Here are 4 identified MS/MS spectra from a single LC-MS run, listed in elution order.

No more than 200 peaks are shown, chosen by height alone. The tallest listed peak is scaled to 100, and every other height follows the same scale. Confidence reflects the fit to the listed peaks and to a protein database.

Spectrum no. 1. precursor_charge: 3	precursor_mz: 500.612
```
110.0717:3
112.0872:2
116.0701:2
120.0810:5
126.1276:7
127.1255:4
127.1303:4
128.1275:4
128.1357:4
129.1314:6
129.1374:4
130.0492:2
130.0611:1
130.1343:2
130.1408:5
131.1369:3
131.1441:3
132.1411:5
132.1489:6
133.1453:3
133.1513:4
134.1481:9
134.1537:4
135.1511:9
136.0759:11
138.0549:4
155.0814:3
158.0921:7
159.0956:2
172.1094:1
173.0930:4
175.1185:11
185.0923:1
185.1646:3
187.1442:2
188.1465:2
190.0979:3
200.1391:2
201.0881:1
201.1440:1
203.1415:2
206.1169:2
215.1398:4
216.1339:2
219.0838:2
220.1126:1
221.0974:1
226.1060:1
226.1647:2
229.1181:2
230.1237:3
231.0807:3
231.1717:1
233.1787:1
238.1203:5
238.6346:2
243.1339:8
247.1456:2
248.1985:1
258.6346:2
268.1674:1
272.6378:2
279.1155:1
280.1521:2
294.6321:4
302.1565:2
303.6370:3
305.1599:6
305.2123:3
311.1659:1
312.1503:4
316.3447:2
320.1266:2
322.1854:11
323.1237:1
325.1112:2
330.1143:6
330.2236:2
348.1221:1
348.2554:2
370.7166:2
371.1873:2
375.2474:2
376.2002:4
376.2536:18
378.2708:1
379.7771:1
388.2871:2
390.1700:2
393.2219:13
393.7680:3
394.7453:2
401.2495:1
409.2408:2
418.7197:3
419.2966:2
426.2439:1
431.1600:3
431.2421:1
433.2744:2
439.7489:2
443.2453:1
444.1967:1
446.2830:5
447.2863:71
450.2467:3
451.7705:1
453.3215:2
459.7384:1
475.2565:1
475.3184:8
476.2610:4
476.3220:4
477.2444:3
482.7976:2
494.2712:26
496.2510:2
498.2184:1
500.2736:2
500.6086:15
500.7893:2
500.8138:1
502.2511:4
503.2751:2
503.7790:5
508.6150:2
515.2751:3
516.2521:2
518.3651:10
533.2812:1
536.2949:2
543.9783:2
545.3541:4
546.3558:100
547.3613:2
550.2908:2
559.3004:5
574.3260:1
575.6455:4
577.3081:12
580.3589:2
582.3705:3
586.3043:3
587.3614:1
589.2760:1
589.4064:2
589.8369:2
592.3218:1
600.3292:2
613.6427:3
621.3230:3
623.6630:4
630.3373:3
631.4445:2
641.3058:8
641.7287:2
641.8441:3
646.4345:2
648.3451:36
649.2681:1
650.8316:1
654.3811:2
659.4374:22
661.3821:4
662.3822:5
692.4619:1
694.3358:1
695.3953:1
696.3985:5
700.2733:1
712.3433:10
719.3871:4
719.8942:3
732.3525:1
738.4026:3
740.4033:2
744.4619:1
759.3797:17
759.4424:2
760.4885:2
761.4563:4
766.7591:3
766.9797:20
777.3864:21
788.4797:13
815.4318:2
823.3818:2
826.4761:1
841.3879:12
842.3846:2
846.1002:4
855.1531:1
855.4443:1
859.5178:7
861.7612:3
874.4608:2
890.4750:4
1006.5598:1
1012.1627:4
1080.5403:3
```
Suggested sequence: [+304.2071]-AAVLEAM[+15.9949]TAFR
Posterior probability: 99%
Not ruled out: -
Formula: C60[13C]7H111N15[15N]2O19S
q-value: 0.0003
Assignments:
- 546.3558: b3
- 447.2863: b2
- 648.3451: y6-CH4SO
- 494.2712: y4
- 659.4374: b4
- 777.3864: y7-CH4SO
- 376.2536: b1
- 500.6086: parent+++
- 788.4797: b5
- 393.2219: y3
- 841.3879: y7
- 577.3081: y5-CH4SO
- 175.1185: y1
- 322.1854: y2
- 712.3433: y6
- 518.3651: a3
- 134.1481: tag reporter
- 135.1511: tag reporter
- 243.1339: internal-LE
- 641.3058: y5
- 158.0921: y1-NH3
- 126.1276: tag reporter
- 859.5178: b6
- 129.1314: tag reporter
- 305.1599: y2-NH3
- 132.1489: tag reporter
- 130.1408: tag reporter
- 120.0810: immonium F
- 132.1411: tag reporter
- 134.1537: tag reporter
- 127.1303: tag reporter
- 128.1357: tag reporter
- 133.1513: tag reporter
- 312.1503: y5-H2O++
- 215.1398: internal-LE-CO
- 173.0930: internal-TA
- 890.4750: y8-CH4SO
- 127.1255: tag reporter
- 128.1275: tag reporter
- 476.2610: y4-H2O
- 376.2002: y3-NH3
- 129.1374: tag reporter
- 133.1453: tag reporter
- 131.1441: tag reporter
- 305.2123: whole tag
- 155.0814: internal-TA-H2O
- 477.2444: y4-NH3
- 131.1369: tag reporter
- 631.4445: a4
- 547.3613: b3 iso1
- 348.2554: a1
- 419.2966: a2
- 760.4885: a5
- 823.3818: y7-H2O
- 320.1266: internal-AM[+15.9949]T
- 130.1343: tag reporter
- 842.3846: y7 iso1
- 159.0956: y1-NH3 iso1
- 112.0872: immonium R-NH3
- 238.6346: y4-H2O++
- 694.3358: y6-H2O
- 201.0881: internal-EA
- 1006.5598: b7
- 348.1221: internal-EAM[+15.9949]

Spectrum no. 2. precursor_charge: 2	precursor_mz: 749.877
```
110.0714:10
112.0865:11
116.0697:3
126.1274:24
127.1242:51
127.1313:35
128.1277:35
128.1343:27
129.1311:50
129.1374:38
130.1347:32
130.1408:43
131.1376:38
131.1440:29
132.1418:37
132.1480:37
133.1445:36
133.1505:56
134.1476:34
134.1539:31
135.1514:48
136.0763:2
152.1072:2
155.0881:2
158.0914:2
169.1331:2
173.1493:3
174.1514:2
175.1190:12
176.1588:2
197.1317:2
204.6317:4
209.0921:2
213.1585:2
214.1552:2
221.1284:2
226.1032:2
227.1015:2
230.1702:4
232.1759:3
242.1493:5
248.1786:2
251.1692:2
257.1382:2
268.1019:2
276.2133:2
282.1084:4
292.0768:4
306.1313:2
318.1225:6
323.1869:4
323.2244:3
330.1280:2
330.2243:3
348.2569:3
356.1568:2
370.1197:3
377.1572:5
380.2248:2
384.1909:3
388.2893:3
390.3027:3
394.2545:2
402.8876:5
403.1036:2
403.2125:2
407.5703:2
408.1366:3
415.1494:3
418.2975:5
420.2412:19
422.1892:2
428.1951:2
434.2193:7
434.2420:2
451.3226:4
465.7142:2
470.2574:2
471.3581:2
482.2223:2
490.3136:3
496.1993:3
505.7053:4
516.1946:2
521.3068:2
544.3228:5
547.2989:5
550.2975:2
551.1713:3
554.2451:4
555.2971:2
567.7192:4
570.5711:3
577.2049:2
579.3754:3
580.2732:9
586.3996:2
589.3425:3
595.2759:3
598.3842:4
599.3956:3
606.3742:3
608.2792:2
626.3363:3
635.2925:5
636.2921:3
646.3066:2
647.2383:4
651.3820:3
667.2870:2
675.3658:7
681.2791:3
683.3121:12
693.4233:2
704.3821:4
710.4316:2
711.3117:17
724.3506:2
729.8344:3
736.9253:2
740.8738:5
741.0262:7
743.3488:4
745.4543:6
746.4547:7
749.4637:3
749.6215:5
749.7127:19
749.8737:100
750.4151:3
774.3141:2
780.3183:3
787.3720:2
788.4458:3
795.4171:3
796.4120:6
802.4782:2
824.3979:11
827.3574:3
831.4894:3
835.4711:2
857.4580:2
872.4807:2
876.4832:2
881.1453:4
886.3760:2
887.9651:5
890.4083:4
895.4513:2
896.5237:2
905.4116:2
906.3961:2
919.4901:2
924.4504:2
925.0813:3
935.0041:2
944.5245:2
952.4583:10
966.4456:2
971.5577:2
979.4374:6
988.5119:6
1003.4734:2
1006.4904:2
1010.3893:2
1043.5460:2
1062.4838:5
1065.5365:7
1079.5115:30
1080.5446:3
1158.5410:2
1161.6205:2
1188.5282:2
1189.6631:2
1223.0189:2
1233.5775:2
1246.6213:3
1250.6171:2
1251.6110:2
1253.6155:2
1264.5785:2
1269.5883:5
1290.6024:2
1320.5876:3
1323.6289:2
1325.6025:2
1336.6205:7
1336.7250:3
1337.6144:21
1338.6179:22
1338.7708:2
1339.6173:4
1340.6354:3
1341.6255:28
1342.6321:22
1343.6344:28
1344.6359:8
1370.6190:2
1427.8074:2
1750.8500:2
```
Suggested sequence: [+304.2071]-DC[+57.0215]MLQIVC[+57.0215]R
Posterior probability: 99%
Not ruled out: -
Formula: C55[13C]7H108N16[15N]2O18S3
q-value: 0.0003
Assignments:
- 133.1505: tag reporter
- 127.1242: tag reporter
- 129.1311: tag reporter
- 135.1514: tag reporter
- 130.1408: tag reporter
- 129.1374: tag reporter
- 131.1376: tag reporter
- 132.1480: tag reporter
- 132.1418: tag reporter
- 133.1445: tag reporter
- 127.1313: tag reporter
- 128.1277: tag reporter
- 134.1476: tag reporter
- 130.1347: tag reporter
- 134.1539: tag reporter
- 1079.5115: y8
- 131.1440: tag reporter
- 128.1343: tag reporter
- 126.1274: tag reporter
- 420.2412: b1
- 711.3117: b3
- 683.3121: a3
- 175.1190: y1
- 824.3979: b4
- 112.0865: immonium R-NH3
- 952.4583: b5
- 580.2732: b2
- 675.3658: y5
- 1065.5365: b6
- 434.2193: y3
- 318.1225: y2-NH3
- 547.2989: y4
- 740.8738: parent-H2O++
- 1062.4838: y8-NH3
- 788.4458: y6
- 919.4901: y7
- 158.0914: y1-NH3

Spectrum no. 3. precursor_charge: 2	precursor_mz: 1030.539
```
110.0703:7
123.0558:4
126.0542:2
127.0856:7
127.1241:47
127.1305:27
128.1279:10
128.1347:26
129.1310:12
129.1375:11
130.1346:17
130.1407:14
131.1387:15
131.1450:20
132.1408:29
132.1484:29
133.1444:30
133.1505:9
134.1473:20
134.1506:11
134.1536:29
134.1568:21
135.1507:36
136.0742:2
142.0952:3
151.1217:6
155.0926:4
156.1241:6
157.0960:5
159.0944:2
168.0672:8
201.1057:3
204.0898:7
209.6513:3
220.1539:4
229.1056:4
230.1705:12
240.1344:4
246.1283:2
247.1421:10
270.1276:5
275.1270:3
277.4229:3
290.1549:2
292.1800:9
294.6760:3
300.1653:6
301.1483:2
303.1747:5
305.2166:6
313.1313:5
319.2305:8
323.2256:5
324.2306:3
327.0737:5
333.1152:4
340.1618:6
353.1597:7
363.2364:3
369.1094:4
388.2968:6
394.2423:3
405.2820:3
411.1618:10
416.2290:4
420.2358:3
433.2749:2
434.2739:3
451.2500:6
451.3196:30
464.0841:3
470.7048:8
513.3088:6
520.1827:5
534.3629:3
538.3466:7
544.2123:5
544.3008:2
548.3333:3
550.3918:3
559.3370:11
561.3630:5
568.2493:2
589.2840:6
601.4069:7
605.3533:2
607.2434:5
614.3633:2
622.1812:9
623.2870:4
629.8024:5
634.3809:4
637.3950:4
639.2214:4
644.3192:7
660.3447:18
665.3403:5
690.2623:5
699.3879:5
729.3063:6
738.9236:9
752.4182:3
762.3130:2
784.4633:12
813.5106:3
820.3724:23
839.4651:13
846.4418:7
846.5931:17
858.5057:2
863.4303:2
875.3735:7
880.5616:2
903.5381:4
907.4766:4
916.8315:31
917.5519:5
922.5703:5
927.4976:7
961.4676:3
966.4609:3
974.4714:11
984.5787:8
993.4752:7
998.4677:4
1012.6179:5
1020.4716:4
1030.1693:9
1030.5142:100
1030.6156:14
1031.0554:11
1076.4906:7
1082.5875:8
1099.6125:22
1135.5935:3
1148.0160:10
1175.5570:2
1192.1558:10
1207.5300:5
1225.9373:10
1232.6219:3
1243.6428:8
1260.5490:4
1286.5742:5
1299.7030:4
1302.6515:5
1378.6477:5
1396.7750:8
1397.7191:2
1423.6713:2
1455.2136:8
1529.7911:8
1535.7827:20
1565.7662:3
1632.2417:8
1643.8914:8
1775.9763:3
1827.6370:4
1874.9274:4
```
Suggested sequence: [+304.2071]-AHTMTDDVTFWK[+304.2071]
Posterior probability: 99%
Not ruled out: -
Formula: C81[13C]14H144N18[15N]4O26S
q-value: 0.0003
Assignments:
- 127.1241: tag reporter
- 135.1507: tag reporter
- 133.1444: tag reporter
- 451.3196: y1
- 132.1408: tag reporter
- 134.1536: tag reporter
- 132.1484: tag reporter
- 127.1305: tag reporter
- 128.1347: tag reporter
- 1099.6125: y6
- 134.1568: tag reporter
- 134.1473: tag reporter
- 131.1450: tag reporter
- 130.1346: tag reporter
- 131.1387: tag reporter
- 130.1407: tag reporter
- 129.1310: tag reporter
- 784.4633: y3
- 129.1375: tag reporter
- 134.1506: tag reporter
- 128.1279: tag reporter
- 133.1505: tag reporter
- 1082.5875: y6-NH3
- 984.5787: y5
- 1076.4906: b7
- 846.4418: b5
- 110.0703: immonium H
- 513.3088: b2
- 629.8024: b9-H2O++
- 637.3950: y2
- 961.4676: b6
- 1423.6713: b10
- 1175.5570: b8

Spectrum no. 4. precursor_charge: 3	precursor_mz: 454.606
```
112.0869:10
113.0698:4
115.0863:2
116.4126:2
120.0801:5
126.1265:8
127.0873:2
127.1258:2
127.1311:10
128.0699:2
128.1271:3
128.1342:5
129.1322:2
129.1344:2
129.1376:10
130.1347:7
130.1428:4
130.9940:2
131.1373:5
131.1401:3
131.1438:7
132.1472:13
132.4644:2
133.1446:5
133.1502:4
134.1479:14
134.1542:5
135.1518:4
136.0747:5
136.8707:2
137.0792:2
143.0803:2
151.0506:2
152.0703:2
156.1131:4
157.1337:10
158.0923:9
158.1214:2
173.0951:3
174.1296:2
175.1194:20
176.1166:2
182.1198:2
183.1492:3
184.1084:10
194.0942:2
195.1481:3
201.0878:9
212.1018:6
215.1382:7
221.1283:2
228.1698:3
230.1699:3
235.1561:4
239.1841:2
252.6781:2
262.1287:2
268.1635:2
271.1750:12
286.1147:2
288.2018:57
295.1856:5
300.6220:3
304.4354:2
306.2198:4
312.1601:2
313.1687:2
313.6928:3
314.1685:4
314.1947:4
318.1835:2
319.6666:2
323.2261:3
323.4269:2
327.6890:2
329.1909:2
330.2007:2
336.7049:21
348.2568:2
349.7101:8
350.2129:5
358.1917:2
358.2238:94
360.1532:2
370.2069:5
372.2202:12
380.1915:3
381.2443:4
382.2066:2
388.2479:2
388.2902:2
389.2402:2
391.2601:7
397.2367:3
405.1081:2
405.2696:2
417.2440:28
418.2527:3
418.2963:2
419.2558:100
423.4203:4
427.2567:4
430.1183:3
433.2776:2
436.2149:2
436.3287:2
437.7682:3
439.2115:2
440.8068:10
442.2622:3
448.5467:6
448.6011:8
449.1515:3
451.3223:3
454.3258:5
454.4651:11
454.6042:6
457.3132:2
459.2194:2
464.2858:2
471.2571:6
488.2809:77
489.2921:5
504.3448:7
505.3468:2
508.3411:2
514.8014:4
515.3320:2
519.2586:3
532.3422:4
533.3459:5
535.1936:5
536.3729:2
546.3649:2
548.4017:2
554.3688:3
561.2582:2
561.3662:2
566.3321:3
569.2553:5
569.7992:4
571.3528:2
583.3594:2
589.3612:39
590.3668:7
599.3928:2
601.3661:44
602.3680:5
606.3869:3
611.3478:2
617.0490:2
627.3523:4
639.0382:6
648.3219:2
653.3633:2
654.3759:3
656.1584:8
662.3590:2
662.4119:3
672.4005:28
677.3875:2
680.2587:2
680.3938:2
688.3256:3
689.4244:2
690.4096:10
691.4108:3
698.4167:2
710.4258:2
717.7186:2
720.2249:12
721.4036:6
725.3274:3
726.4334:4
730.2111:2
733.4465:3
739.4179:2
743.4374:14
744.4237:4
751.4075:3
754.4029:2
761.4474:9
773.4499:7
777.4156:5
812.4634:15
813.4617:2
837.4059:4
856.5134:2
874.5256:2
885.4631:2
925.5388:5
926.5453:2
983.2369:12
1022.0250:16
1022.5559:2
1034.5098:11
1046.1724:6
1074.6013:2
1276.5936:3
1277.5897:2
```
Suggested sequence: [+304.2071]-NLGTALAELR
Posterior probability: 99%
Not ruled out: -
Formula: C53[13C]7H105N15[15N]2O18
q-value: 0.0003
Assignments:
- 419.2558: b1
- 488.2809: y4
- 288.2018: y2
- 601.3661: y5
- 589.3612: b3
- 672.4005: y6
- 417.2440: y3
- 336.7049: y6++
- 175.1194: y1
- 812.4634: y8-H2O
- 134.1479: tag reporter
- 743.4374: b5-H2O
- 132.1472: tag reporter
- 271.1750: y2-NH3
- 112.0869: immonium R-NH3
- 690.4096: b4
- 129.1376: tag reporter
- 127.1311: tag reporter
- 201.0878: internal-AE
- 761.4474: b5
- 158.0923: y1-NH3
- 126.1265: tag reporter
- 448.6011: parent-H2O+++
- 504.3448: a2
- 130.1347: tag reporter
- 773.4499: y7
- 131.1438: tag reporter
- 590.3668: b3 iso1
- 391.2601: a1
- 454.6042: parent+++
- 471.2571: y4-NH3
- 133.1446: tag reporter
- 134.1542: tag reporter
- 131.1373: tag reporter
- 128.1342: tag reporter
- 602.3680: y5 iso1
- 925.5388: y9-H2O
- 130.1428: tag reporter
- 744.4237: b5-NH3
- 427.2567: internal-LAEL
- 135.1518: tag reporter
- 532.3422: b2
- 133.1502: tag reporter
- 314.1685: internal-LAE
- 128.1271: tag reporter
- 131.1401: tag reporter
- 733.4465: a5
- 691.4108: b4 iso1
- 662.4119: a4
- 127.1258: tag reporter
- 129.1322: tag reporter
- 1074.6013: b8
- 571.3528: b3-H2O
- 129.1344: tag reporter
- 561.3662: a3
- 583.3594: y5-H2O
- 856.5134: b6-H2O
- 874.5256: b6
- 926.5453: y9-H2O iso1
- 505.3468: a2 iso1
- 813.4617: y8-H2O iso1

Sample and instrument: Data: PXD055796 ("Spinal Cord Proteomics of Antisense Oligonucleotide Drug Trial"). The sample was prepared from Homo sapiens. Sample details: run type: fraction series; material: spinal cord tissue; extract: high-pH reversed-phase peptide fraction; fraction: 87. Enzymatic digestion was performed using trypsin. The fragmentation method was HCD, and the measurements were made on Orbitrap Astral.